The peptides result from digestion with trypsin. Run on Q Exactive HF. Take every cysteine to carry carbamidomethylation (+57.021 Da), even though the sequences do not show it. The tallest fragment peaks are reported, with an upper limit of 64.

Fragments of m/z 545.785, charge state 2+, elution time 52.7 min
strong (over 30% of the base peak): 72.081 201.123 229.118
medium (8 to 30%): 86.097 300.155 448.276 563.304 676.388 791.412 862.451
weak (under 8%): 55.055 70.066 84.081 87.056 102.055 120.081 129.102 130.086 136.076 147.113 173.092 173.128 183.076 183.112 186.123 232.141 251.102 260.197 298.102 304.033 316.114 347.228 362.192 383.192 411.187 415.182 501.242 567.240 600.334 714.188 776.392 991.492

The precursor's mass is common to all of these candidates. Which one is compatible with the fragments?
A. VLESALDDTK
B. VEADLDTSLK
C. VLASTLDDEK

Answer: B (VEADLDTSLK). Matched b and y fragment ions: 2 for A, 12 for B and 2 for C.

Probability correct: 0.99
Marked peaks: 72.081 [imm(V)]; 84.081 [imm(K-17)]; 86.097 [imm(L/I)]; 102.055 [imm(E)]; 129.102 [y1-18]; 130.086 [y1-17]; 147.113 [y1]; 201.123 [a2]; 229.118 [b2]; 260.197 [y2]; 298.102 [int(EAD-18)]; 300.155 [b3]; 316.114 [int(EAD)]; 347.228 [y3]; 415.182 [b4]; 448.276 [y4]; 563.304 [y5]; 676.388 [y6]; 791.412 [y7]; 862.451 [y8]; 991.492 [y9]